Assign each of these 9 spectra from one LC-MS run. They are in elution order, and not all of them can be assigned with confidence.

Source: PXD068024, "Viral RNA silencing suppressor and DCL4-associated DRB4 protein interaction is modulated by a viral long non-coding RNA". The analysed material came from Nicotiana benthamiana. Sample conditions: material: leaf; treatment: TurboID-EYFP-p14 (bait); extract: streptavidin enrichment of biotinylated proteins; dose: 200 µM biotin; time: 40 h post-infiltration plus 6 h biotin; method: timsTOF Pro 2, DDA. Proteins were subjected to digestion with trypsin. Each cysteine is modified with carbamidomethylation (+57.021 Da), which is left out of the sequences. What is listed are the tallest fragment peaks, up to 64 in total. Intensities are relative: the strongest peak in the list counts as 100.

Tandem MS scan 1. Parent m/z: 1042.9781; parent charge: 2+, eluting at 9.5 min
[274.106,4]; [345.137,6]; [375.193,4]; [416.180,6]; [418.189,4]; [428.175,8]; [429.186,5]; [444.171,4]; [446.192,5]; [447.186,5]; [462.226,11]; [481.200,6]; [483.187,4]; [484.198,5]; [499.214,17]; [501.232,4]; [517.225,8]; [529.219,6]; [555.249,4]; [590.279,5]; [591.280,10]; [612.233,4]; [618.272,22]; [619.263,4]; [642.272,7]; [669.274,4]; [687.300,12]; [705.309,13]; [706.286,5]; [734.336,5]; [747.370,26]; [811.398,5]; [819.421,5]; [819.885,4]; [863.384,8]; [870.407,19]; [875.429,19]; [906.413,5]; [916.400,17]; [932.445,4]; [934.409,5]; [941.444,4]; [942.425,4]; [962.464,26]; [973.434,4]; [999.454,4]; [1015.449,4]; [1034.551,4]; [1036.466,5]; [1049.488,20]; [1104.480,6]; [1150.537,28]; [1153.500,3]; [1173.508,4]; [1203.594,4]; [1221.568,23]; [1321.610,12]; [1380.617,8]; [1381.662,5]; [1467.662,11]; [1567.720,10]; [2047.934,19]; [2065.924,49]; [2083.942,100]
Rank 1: DSAATATSGTATSSGAGVESAER as its M+1 isotope (prob. 99%)
Explained intensity: 66%
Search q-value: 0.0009
Order not fixed by the main ion series: D1-S2, G9-T10, G15-A16, G17-V18, A21-R23
Matched peaks: 375.19 y3, 462.23 y4, 591.28 y5, 747.37 y7, 875.43 y9, 962.46 y10, 1049.49 y11, 1150.54 y12, 1221.57 y13, 1567.72 y17, 819.89 y18++, 870.41 y19++, 941.44 y21++, 274.11 b3, 345.14 b4, 446.19 b5, 517.23 b6, 618.27 b7, 705.31 b8, 863.38 b10, 934.41 b11, 932.45 y21-H2O++, 428.18 b5-H2O, 499.21 b6-H2O, 687.30 b8-H2O, 916.40 b11-H2O, 1104.48 b13-H2O, 590.28 a7, 906.41 a11, 2083.94 prec

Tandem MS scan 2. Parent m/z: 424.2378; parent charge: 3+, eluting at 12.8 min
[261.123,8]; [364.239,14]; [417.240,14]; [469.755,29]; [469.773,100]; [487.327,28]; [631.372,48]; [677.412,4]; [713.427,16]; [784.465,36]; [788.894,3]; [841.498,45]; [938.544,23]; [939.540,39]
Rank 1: YPAPGAPELAKR as its M+1 isotope (prob. 99%)
Explained intensity: 61%
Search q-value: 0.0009
Order not fixed by the main ion series: Y1-P2, P4-G5, P7-E8, L9-R12
Matched peaks: 487.33 y4, 713.43 y6, 784.47 y7, 938.54 y9, 469.77 y9++, 261.12 b2, 939.54 y9 13C

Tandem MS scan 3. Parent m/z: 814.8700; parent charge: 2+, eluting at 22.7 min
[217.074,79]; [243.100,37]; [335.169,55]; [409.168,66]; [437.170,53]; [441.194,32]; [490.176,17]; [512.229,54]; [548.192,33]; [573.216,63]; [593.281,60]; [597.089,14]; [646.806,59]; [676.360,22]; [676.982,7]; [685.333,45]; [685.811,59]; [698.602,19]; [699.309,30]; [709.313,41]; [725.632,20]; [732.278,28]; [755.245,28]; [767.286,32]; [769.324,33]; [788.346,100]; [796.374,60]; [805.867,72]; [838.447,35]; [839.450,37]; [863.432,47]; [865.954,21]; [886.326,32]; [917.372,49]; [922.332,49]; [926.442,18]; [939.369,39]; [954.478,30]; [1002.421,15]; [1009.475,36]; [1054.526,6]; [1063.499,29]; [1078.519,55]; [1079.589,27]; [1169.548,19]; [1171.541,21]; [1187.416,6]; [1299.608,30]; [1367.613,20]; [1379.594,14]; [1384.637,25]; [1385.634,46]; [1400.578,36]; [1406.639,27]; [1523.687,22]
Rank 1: N[Deamidated]QSQDTDSAYWALK as its M+1 isotope (prob. 30%) / NQ[Deamidated]SQDTDSAYWALK as its M+1 isotope (prob. 15%) / NQSQDTDSAYWALK as its M+2 isotope (prob. 15%) / NQSQ[Deamidated]DTDSAYWALK as its M+1 isotope (prob. 10%)
The extra dalton could be deamidation or an isotope peak.
Matched peaks for the first candidate: 838.45 y7, 1054.53 y9, 1169.55 y10, 1384.64 y12, 1367.61 y12-NH3, 805.87 prec-NH3++, 839.45 y7 13C, 1385.63 y12 13C

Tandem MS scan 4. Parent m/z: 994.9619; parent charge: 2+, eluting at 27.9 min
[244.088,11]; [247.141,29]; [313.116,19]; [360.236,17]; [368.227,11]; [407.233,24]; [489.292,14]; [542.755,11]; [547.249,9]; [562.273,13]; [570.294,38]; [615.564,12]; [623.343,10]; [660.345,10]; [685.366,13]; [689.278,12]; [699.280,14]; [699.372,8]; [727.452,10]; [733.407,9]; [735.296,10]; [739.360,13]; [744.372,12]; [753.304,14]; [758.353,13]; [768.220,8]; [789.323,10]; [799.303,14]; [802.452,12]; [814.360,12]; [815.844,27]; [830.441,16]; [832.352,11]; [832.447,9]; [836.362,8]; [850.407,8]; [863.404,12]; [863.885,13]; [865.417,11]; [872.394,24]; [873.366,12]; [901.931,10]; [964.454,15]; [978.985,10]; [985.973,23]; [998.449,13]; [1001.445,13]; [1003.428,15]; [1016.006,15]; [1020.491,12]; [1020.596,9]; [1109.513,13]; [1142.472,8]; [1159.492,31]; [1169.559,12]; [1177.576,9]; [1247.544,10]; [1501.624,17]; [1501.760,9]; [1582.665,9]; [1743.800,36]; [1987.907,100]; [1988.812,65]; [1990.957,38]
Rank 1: FVIQN[Deamidated]GGIDTEEDYPYK (prob. 80%)
Matched peaks: 407.23 y3, 570.29 y4, 814.36 y6, 1159.49 y9, 1501.62 y13, 247.14 b2, 660.35 b6, 830.44 b8, 1582.67 b14, 1142.47 y9-NH3, 985.97 prec-H2O++

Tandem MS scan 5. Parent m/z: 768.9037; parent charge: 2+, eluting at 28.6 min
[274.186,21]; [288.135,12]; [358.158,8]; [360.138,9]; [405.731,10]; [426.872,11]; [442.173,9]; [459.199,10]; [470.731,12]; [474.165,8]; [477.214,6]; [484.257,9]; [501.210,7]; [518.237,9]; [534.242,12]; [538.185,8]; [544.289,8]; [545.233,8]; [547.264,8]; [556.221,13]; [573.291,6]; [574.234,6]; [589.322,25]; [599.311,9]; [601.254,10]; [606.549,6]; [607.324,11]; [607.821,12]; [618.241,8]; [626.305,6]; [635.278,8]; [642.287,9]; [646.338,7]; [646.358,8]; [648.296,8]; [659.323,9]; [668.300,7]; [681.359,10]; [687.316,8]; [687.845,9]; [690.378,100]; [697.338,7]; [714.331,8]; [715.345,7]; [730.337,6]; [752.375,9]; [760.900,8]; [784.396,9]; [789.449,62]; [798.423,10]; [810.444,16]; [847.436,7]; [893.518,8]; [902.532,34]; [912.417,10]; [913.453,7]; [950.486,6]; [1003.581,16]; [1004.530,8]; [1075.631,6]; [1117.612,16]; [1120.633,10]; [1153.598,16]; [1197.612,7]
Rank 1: ASFNNTIVTVTDVR (prob. 99%)
Explained intensity: 44%
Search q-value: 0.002
Order not fixed by the main ion series: A1-N4, V10-D12, V13-R14
Matched peaks: 274.19 y2, 589.32 y5, 690.38 y6, 789.45 y7, 902.53 y8, 1003.58 y9, 1117.61 y10, 635.28 b6, 847.44 b8, 607.32 y11-H2O++, 607.82 y11-NH3++, 681.36 y12-NH3++, 288.14 b3-H2O, 618.24 b6-NH3

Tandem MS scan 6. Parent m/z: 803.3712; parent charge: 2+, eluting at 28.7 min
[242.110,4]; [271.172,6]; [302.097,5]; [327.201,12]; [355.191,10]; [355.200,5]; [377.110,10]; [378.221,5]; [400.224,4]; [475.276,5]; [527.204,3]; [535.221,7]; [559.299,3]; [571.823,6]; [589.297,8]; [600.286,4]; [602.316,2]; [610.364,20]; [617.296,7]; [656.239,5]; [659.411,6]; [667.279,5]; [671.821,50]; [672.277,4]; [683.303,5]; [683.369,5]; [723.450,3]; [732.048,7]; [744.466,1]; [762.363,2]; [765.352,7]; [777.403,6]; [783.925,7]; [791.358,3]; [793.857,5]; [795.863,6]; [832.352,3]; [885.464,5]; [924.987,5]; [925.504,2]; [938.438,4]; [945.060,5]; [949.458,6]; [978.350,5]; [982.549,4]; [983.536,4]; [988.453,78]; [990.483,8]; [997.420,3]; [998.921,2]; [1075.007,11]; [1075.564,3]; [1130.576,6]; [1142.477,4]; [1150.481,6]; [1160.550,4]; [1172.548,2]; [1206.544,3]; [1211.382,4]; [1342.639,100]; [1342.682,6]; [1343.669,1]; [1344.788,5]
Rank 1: DFPSGIPECGADALR as its M+1 isotope (prob. 30%)
Matched peaks: 602.32 y6, 762.36 y7, 988.45 y9, 1342.64 y13, 671.82 y13++, 617.30 b6, 271.17 y2-NH3, 589.30 a6, 793.86 prec-H2O++, 355.20 internal-PSGI

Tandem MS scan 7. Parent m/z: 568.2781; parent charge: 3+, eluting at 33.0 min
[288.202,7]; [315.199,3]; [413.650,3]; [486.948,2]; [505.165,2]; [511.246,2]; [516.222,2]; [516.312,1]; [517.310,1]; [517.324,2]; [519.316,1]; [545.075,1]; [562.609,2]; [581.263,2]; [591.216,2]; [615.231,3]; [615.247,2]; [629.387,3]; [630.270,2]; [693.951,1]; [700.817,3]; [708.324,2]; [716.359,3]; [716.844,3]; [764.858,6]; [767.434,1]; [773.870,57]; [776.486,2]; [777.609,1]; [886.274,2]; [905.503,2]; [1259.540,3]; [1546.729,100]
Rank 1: GVN[Deamidated]GTCAHEFIIDLR (prob. 85%)
Explained intensity: 81%
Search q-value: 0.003
Order not fixed by the main ion series: G1-V2, G4-H8, E9-F10, I12-D13
Matched peaks: 288.20 y2, 516.31 y4, 629.39 y5, 315.20 y5++, 905.50 y7, 716.36 y12++, 1546.73 y13, 773.87 y13++, 708.32 b13++, 764.86 b14++, 562.61 prec-NH3+++

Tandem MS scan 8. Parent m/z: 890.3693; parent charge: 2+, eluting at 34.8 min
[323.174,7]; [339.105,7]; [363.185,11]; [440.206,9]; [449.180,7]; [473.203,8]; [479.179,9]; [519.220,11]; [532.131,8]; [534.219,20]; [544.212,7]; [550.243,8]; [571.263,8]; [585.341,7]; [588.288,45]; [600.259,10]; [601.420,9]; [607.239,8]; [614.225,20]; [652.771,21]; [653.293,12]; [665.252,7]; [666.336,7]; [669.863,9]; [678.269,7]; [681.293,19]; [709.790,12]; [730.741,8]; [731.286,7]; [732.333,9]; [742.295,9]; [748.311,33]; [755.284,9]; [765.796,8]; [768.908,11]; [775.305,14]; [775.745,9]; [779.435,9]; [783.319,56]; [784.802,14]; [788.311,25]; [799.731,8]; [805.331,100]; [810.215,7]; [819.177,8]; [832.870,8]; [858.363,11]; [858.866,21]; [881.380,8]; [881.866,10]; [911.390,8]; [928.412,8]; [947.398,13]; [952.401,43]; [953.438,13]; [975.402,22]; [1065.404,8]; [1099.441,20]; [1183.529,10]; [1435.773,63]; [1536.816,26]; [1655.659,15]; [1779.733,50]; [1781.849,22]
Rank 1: DVFDGFM[Oxidation]FGCGQNNR (prob. 99%)
Explained intensity: 52%
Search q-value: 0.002
Order not fixed by the main ion series: D1-V2, D4-G5, G11-R15
Matched peaks: 588.29 y5, 748.31 y6, 805.33 y7, 952.40 y8, 1099.44 y9, 709.79 y12++, 783.32 y13++, 534.22 b5, 681.29 b6, 975.40 b8, 571.26 y5-NH3, 731.29 y6-NH3, 788.31 y7-NH3, 911.39 b8-CH4SO, 653.29 a6, 947.40 a8, 858.36 prec-CH4SO++, 881.87 prec-NH3++, 1779.73 prec, 858.87 prec-CH4SO++ 13C

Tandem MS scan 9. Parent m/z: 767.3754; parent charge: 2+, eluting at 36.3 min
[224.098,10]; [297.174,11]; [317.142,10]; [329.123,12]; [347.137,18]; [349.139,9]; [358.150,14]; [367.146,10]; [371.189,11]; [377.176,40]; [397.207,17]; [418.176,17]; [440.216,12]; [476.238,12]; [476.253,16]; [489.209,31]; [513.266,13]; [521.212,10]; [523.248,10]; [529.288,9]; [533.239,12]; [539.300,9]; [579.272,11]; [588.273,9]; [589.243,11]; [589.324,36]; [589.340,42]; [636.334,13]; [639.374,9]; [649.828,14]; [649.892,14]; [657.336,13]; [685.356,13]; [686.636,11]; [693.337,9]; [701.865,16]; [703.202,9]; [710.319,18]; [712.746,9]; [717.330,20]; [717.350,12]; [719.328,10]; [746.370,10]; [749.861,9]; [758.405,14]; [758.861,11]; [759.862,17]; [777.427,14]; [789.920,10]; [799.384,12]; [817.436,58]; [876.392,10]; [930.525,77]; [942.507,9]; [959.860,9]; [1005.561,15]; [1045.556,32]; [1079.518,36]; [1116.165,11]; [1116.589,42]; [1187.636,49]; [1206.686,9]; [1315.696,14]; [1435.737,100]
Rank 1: MSQAADLVELVDSR (prob. 99%)
Explained intensity: 44%
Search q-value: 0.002
Order not fixed by the main ion series: V8-E9, D12-R14
Matched peaks: 377.18 y3, 476.25 y4, 589.32 y5, 817.44 y7, 930.53 y8, 1045.56 y9, 1116.59 y10, 1187.64 y11, 1315.70 y12, 701.87 y13++, 347.14 b3, 418.18 b4, 489.21 b5, 717.33 b7, 649.83 y12-NH3++, 693.34 y13-NH3++, 329.12 b3-H2O, 758.86 prec-NH3++